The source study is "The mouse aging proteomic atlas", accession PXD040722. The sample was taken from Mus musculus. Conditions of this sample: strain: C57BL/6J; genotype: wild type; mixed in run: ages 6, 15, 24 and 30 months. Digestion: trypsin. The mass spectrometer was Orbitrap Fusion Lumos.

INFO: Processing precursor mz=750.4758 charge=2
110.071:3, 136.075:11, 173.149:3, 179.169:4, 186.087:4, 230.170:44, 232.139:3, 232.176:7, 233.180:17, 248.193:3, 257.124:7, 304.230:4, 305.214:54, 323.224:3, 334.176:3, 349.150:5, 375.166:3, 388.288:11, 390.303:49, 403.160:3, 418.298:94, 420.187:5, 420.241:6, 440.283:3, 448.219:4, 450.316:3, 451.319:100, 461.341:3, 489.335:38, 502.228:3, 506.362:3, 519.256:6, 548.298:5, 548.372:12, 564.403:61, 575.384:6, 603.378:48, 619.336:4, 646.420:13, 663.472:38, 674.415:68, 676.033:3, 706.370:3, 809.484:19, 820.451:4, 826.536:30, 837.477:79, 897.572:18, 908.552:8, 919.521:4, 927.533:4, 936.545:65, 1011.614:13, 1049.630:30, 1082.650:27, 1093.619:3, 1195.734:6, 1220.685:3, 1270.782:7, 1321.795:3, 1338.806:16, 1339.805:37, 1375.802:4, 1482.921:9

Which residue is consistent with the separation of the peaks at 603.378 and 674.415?
They sit 71.037 apart, and that matches alanine (A) (residue mass 71.037).

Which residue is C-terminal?
Lysine [K].

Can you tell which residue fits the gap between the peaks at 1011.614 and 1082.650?
The interval measures 71.036 and matches alanine (A), residue mass 71.037.

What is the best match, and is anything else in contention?
(+304.21)-IANAYVIK(+304.21)
Posterior probability: 99%

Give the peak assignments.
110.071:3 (?), 136.075:11 (imm. Y), 173.149:3 (?), 179.169:4 (?), 186.087:4 (internal-AN), 230.170:44 (?), 232.139:3 (?), 232.176:7 (?), 233.180:17 (?), 248.193:3 (?), 257.124:7 (internal-ANA), 304.230:4 (?), 305.214:54 (intact tag), 323.224:3 (?), 334.176:3 (internal-AYV), 349.150:5 (internal-NAY), 375.166:3 (?), 388.288:11 (?), 390.303:49 (a1), 403.160:3 (?), 418.298:94 (b1), 420.187:5 (internal-ANAY), 420.241:6 (?), 440.283:3 (?), 448.219:4 (internal-NAYV), 450.316:3 (?), 451.319:100 (y1), 461.341:3 (a2), 489.335:38 (b2), 502.228:3 (?), 506.362:3 (?), 519.256:6 (?), 548.298:5 (?), 548.372:12 (?), 564.403:61 (y2), 575.384:6 (a3), 603.378:48 (b3), 619.336:4 (?), 646.420:13 (a4), 663.472:38 (y3), 674.415:68 (b4), 676.033:3 (?), 706.370:3 (?), 809.484:19 (a5), 820.451:4 (b5-NH3), 826.536:30 (y4), 837.477:79 (b5), 897.572:18 (y5), 908.552:8 (a6), 919.521:4 (b6-NH3), 927.533:4 (?), 936.545:65 (b6), 1011.614:13 (y6), 1049.630:30 (b7), 1082.650:27 (y7), 1093.619:3 (?), 1195.734:6 (?), 1220.685:3 (?), 1270.782:7 (?), 1321.795:3 (?), 1338.806:16 (?), 1339.805:37 (?), 1375.802:4 (?), 1482.921:9 (?)

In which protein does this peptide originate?
Regulator of microtubule dynamics protein 1 (Rmdn1, Q9DCV4), residues 179 to 186.